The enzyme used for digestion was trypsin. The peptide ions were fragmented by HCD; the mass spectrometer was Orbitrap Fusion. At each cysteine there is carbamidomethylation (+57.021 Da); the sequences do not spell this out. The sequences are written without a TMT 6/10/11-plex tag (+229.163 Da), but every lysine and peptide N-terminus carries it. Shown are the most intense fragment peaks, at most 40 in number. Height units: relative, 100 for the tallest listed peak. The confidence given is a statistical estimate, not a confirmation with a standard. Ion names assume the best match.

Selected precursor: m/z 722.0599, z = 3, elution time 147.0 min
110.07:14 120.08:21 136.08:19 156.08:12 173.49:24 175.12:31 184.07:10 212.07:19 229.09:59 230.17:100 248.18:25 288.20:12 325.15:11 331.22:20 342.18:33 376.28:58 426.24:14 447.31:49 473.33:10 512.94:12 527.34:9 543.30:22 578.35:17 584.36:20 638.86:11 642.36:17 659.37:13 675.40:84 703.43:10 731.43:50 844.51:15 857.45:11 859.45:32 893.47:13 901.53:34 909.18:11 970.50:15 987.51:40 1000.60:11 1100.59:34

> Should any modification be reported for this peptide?
Yes. To report: oxidation on M11.

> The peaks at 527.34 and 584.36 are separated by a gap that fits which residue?
The gap equals 57.02 and corresponds to glycine (G), which has a residue mass of 57.02.

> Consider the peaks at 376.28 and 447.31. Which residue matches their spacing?
The spacing of 71.03 matches alanine (A), whose residue mass is 71.04.

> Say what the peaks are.
376.28: y1+; 447.31: y2+; 578.35: y3+; 675.40: y4+; 331.22: b1+; 527.34: b3+; 584.36: b4+; 731.43: b5+; 844.51: b6+; 901.53: b7+; 1000.60: b8+; 703.43: a5+; 120.08: Imm-F; 230.17: intact tag

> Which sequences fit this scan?
1. TPVGFIGVGNM[Oxidation]GNPMAK, 0.99

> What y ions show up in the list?
y1, y2, y3 and y4.

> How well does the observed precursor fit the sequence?
The error is -0.3 ppm, given a calculated m/z of 722.0601.

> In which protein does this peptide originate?
3-hydroxyisobutyrate dehydrogenase, mitochondrial (HIBADH, A0A0B8S072), residues 40 to 56.

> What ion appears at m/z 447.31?
The peak at m/z 447.31 is the ion y2+, which here means the last 2 residues (AK), charge 1+.